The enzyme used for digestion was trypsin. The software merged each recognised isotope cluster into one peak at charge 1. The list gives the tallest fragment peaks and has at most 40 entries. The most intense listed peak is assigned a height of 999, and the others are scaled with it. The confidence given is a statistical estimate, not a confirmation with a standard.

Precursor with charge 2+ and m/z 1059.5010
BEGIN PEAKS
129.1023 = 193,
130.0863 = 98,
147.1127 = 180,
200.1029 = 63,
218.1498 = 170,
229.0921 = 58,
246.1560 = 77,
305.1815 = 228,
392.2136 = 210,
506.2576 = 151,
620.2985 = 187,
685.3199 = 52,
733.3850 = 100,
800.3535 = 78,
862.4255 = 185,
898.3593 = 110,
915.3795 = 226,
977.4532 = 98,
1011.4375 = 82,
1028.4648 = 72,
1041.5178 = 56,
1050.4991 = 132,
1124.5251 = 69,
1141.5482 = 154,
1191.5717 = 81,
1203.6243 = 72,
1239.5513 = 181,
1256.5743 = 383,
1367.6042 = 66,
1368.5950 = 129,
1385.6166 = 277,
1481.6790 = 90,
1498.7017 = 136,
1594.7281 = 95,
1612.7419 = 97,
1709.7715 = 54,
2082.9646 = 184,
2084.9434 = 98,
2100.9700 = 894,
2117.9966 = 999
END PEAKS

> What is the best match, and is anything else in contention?
QAEAERDDLLDELNNSSAK 99%

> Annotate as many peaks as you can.
147.11 (y1 +K), 218.15 (y2 +A), 305.18 (y3 +S), 392.21 (y4 +S), 506.26 (y5 +N), 620.30 (y6 +N), 733.39 (y7 +L), 862.43 (y8 +E), 977.45 (y9 +D), 1203.62 (y11 +LL), 200.10 (b2 +QA), 685.32 (b6), 800.35 (b7 +D), 915.38 (b8 +D), 1028.46 (b9 +L), 1141.55 (b10 +L), 1256.57 (b11 +D), 1385.62 (b12 +E), 1498.70 (b13 +L), 1612.74 (b14 +N), 129.10 (y1-H2O), 130.09 (y1-NH3), 898.36 (b8-NH3), 1011.44 (b9-NH3), 1124.53 (b10-NH3), 1239.55 (b11-NH3), 1367.60 (b12-H2O), 1368.60 (b12-NH3), 1481.68 (b13-NH3), 1594.73 (b14-H2O), 1709.77 (b15-NH3), 1050.50 (p-H2O^2), 2118.00 (p), 229.09 (int. NN)

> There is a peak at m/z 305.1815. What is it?
The identity of the m/z 305.1815 peak is y3: the last 3 residues (SAK), charge 1+.

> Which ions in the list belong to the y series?
y1, y2, y3, y4, y5, y6, y7, y8, y9 and y11.